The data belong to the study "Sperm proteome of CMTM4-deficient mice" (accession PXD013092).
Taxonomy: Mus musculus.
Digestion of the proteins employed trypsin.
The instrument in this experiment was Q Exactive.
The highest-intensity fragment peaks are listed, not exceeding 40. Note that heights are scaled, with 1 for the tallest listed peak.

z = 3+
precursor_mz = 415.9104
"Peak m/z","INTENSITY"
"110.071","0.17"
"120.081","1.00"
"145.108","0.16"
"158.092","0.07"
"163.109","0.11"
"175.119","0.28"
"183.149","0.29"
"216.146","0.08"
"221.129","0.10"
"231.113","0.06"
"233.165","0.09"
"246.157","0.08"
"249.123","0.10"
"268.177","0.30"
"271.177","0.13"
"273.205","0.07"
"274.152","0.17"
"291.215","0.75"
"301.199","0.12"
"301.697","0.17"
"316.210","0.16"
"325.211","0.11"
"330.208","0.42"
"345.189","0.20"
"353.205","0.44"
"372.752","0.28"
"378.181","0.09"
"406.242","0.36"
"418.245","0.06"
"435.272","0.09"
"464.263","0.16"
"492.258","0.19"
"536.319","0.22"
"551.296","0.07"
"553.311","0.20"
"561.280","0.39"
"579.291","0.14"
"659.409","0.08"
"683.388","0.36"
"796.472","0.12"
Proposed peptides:
1) [iTRAQ4plex]-AHPLFTFLR [99%]
Modified residues: an iTRAQ 4-plex tag on the N-terminus | Molecular formula: C58[13C]3H92N15[15N]O12 | Precursor error: -4.6 ppm | Share of listed intensity explained: 39% | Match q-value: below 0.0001 | From protein: Glutathione peroxidase 1 (Gpx1, P11352) | Taxon: Mus musculus | Order not fixed by the main ion series: F7-L8
Explained peaks: 110.071 -> imm. H; 120.081 -> imm. F; 145.108 -> cleaved tag; 158.092 -> y1-NH3; 175.119 -> y1; 216.146 -> b1; 271.177 -> y2-NH3; 325.211 -> a2; 353.205 -> b2; 418.245 -> y3-NH3; 435.272 -> y3; 536.319 -> y4; 683.388 -> y5; 796.472 -> y6